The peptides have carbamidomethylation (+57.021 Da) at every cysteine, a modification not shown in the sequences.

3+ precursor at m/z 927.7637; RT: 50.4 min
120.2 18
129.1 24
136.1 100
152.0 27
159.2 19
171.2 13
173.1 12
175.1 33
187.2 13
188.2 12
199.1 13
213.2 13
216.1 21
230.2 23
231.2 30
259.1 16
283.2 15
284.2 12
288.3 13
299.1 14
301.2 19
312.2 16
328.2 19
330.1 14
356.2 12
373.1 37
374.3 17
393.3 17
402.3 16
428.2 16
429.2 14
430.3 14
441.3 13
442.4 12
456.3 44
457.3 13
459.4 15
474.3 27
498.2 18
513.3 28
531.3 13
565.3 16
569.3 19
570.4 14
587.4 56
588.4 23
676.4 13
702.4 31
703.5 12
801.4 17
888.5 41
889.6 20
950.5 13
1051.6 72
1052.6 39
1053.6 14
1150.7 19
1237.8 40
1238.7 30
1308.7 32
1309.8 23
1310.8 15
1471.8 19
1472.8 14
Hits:
  (-17.03)-QFNTGSQTADNYYASVYSVDQGVKR | firm
Modifications: cyclisation to pyroglutamate on the N-terminus | Calculated monoisotopic mass: 2780.2678 Da | Mass error: +0.5 ppm | Backbone bonds with an ion: 16 of 24 | From protein: Uncharacterized sulfatase YdeN (ydeN, P77318) | Protein positions: 300-324 | Neutral mass: 2780.269 Da | Stretches of unproven order: Q1-F2, S6-Y12, V23-K24
Fragment annotation:
- 120.2: imm. F
- 136.1: imm. Y
- 175.1: y1
- 230.2: y4^2
- 231.2: a2
- 259.1: b2
- 356.2: b3-17
- 373.1: b3
- 402.3: y3
- 441.3: y4-18
- 456.3: b4-18
- 459.4: y4
- 474.3: b4
- 513.3: b5-18
- 531.3: b5
- 587.4: y5
- 588.4: y5 13C
- 702.4: y6
- 703.5: y6 13C
- 801.4: y7
- 888.5: y8
- 889.6: y8 13C
- 1051.6: y9
- 1052.6: y9 13C
- 1150.7: y10
- 1237.8: y11
- 1238.7: y11 13C
- 1308.7: y12
- 1309.8: y12 13C
- 1471.8: y13
- 1472.8: y13 13C

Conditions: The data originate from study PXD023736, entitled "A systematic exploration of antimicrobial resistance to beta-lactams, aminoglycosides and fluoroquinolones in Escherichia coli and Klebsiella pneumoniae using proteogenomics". Sampled organism(s): Escherichia coli. Conditions of this sample: material: cell pellet; medium: Mueller-Hinton II broth; time: overnight culture. Protein cleavage by trypsin. Mass spectrometer: Orbitrap Fusion Lumos. Fragmentation method: HCD. Fragment m/z values are accurate only to about 0.5.